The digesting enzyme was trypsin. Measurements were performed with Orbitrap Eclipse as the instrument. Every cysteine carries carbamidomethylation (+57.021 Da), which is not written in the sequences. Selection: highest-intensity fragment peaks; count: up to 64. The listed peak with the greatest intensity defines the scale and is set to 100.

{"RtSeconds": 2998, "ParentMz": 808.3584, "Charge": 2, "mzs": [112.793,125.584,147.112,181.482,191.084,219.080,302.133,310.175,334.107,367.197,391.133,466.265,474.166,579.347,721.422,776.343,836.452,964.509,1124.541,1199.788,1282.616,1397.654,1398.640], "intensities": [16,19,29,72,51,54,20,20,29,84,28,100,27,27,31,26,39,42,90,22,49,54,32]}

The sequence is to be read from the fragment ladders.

Taking the precursor at m/z 808.3584 with its charge of 2+, we get a neutral mass of 1614.702 Da.

Reading from the C-terminal end, the y series starts at water plus a proton (19.018):
y1 147.112: +128.094 = K
y2 310.175: +163.063 = Y
y3 367.197: +57.022 = G
y4 466.265: +99.068 = V
y5 579.347: +113.082 = L/I
y7 721.422: +142.075 = a mass that would fit A + A
y8 836.452: +115.030 = D
y9 964.509: +128.057 = Q
y10 1124.541: +160.032 = C(+57.02)
y12 1282.616: +158.075 = maybe A + S, or G + T; order not shown
y13 1397.654: +115.038 = D
What remains between the final y ion and the whole peptide (MH+)? 218.06 = maybe A + M(+15.99), or M + S; order not shown

Reading from the N-terminal end, the b series starts at a proton (1.007):
b2 219.080: +218.073 = maybe A + M(+15.99), or M + S; order not shown
b3 334.107: +115.027 = D
b4 391.133: +57.026 = G

Joining the ladders at b 391.133 and y 1124.541: 101.04 = T

These singly charged ions give only part of the sequence: <gap 218.073>DGTCQD<gap 142.075>LVGYK. Each L may be isoleucine.

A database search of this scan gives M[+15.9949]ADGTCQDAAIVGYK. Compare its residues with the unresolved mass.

M[+15.9949]A accounts for the 218.073 gap (calc. 218.073).
AA accounts for the 142.075 gap (calc. 142.074).
Calculated mass 1614.702 Da; observed 1614.702 Da.

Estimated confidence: firm, 99%
What each peak is: 466.265 (y(4)), 1124.541 (y(10)), 367.197 (y(3)), 1397.654 (y(13)), 219.080 (b(2)), 191.084 (a(2)), 1282.616 (y(12)), 964.509 (y(9)), 836.452 (y(8)), 721.422 (y(7)), 334.107 (b(3)), 147.112 (y(1)), 391.133 (b(4)), 579.347 (y(5)), 474.166 (b(5)-H2O), 310.175 (y(2))